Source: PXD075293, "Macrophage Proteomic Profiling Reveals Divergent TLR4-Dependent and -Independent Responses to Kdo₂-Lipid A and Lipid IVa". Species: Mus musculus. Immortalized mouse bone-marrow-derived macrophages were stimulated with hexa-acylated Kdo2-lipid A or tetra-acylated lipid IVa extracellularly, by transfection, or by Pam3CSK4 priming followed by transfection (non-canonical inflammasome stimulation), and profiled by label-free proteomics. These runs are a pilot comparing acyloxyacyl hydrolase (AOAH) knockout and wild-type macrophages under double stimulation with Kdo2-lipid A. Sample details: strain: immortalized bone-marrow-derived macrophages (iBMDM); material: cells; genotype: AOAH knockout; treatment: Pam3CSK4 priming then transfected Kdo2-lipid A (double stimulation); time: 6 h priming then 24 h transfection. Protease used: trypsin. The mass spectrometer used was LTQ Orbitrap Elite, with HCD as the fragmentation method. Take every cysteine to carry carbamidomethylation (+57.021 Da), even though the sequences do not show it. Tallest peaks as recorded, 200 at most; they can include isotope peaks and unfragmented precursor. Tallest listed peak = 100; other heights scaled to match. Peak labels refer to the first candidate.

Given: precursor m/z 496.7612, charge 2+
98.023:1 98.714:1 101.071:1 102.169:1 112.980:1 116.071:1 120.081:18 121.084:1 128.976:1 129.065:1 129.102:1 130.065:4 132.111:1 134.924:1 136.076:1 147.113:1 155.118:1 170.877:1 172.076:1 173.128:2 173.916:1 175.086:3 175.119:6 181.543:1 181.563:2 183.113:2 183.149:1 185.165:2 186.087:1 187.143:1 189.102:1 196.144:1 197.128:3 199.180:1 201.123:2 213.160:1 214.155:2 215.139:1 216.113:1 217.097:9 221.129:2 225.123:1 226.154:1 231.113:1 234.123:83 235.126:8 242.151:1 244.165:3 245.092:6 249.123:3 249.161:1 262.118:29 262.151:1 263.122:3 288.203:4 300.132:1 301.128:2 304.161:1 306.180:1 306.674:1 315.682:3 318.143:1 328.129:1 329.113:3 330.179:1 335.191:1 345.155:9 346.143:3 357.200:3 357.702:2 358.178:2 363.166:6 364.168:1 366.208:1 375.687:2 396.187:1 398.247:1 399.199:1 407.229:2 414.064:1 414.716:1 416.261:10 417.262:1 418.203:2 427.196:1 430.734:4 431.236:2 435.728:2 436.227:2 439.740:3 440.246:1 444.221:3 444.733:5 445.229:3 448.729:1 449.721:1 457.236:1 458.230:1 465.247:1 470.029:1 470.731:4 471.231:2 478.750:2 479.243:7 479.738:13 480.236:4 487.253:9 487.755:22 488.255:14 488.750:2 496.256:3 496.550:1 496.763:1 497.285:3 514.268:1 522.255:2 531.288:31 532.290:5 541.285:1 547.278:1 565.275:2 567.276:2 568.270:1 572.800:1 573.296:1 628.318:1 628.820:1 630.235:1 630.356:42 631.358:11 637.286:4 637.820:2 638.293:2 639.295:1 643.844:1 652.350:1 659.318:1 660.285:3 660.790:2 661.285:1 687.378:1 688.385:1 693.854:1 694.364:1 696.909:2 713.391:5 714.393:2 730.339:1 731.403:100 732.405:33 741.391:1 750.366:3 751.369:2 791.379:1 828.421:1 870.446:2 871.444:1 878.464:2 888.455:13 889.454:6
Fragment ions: y6 731.403 | a2 234.123 | y5 630.356 | y6 13C 732.405 | y4 531.288 | b2 262.118 | p-H2O++ 487.755 | imm. F 120.081 | p-H2O++ 13C 488.255 | y5 13C 631.358 | y3 416.261 | b3-H2O 345.155 | a2 13C 235.126 | y1 175.119 | b3 363.166 | b2-NH3 245.092 | y4 13C 532.290 | y6-H2O 713.391 | y7-H2O++ 430.734 | y2 288.203 | y6-H2O++ 357.200 | y7++ 439.740 | b2 13C 263.122 | int(FT) 249.123 | b4-H2O 444.221 | y5++ 315.682 | b3-NH3 346.143 | int(TV-H2O) 183.113 | y6-H2O 13C 714.393 | int(TV-CO) 173.128 | int(FT-CO) 221.129 | int(QI-CO) 214.155 | y7-H2O++ 13C 431.236 | y6-H2O++ 13C 357.702 | y7 878.464 | int(TV) 201.123 | y3 13C 417.262 | int(FT-H2O) 231.113 | y6++ 366.208 | p++ 496.763 | imm. F 13C 121.084 | b3 13C 364.168 | y7++ 13C 440.246 | int(QI) 242.151 | y5-H2O++ 306.674 | imm. Q 101.071
Leading candidate: NFTVDQIR (confidence 0.99)
Elemental formula: C43H69N13O14; Bond coverage: 7 of 7; Protein: Elongation factor 2 (Eef2, P58252); Location: 3-10; Taxon: Mus musculus; Measured neutral mass: 991.508 Da